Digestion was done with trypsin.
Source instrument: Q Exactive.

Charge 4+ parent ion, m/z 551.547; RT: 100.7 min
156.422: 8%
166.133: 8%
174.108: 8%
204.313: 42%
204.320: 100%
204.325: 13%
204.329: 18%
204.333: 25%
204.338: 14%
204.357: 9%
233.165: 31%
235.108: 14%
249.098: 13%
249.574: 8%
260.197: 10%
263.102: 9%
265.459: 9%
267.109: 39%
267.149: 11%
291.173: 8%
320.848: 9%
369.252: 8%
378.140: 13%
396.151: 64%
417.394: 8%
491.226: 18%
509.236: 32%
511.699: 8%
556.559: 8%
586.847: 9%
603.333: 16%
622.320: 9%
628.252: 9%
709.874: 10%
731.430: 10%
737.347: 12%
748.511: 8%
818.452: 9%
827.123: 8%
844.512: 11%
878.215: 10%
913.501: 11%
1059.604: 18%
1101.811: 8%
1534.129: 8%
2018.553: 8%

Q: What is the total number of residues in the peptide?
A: 19 residues.

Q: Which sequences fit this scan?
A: EHEIIDFFLGSALKDEVLK
How sure: 99%

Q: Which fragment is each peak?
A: 260.20: y(2); 603.33: y(5); 731.43: y(6); 844.51: y(7); 1059.60: y(10); 586.85: y(11)^2+; 267.11: b(2); 396.15: b(3); 509.24: b(4); 622.32: b(5); 737.35: b(6); 249.10: b(2)-H2O; 378.14: b(3)-H2O; 491.23: b(4)-H2O

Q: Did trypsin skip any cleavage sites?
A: The missed-cleavage count is 1, with no cut after K14.

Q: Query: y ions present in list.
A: y2, y5, y6, y7, y10 and y11.

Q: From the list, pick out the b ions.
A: b2, b3, b4, b5 and b6.

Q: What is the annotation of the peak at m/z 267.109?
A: The signal at m/z 267.109 is annotated b(2): the first 2 residues (EH), charge 1+.